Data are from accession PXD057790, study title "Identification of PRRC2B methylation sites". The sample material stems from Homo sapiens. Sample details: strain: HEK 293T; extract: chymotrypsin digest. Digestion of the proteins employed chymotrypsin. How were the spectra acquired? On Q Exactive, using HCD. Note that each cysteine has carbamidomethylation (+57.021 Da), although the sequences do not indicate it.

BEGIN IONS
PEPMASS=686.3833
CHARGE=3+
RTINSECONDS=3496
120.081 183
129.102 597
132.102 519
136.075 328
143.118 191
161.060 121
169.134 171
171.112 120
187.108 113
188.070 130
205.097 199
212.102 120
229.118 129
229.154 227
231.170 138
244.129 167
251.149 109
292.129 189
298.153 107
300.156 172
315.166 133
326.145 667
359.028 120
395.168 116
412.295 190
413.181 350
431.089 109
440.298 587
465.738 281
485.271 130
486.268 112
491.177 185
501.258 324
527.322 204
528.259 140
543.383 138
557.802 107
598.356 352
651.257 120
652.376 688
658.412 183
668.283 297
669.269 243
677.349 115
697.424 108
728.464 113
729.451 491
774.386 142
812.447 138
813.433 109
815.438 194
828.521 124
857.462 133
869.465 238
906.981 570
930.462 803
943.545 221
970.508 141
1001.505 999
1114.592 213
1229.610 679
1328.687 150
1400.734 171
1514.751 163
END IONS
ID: VRLAPDYDALDVAN[Deamidated]KIGII, 0.99
Molecular formula: C93H153N23O29
Precursor error: +3.7 ppm
Matched intensity: 60%
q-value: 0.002
Measured neutral mass: 2056.128 Da
Ion assignments: 120.081 (b2-17^2), 132.102 (y1), 136.075 (imm. Y), 143.118 (int(VA-28)), 171.112 (int(VA)), 229.118 (int(LD)), 244.129 (int(N[Deamidated]K)), 300.156 (int(DAL)), 315.166 (int(AN[Deamidated]K)), 412.295 (int(KIGI)), 440.298 (b4), 465.738 (b8^2), 491.177 (int(PDYD)), 501.258 (b9^2), 543.383 (y5), 557.802 (b10^2), 652.376 (b6), 658.412 (y6), 729.451 (y7), 815.438 (b7), 828.521 (y8), 869.465 (b16-18^2), 906.981 (b17^2), 930.462 (b8), 943.545 (y9), 1001.505 (b9), 1114.592 (b10), 1229.610 (b11), 1328.687 (b12), 1514.751 (b14)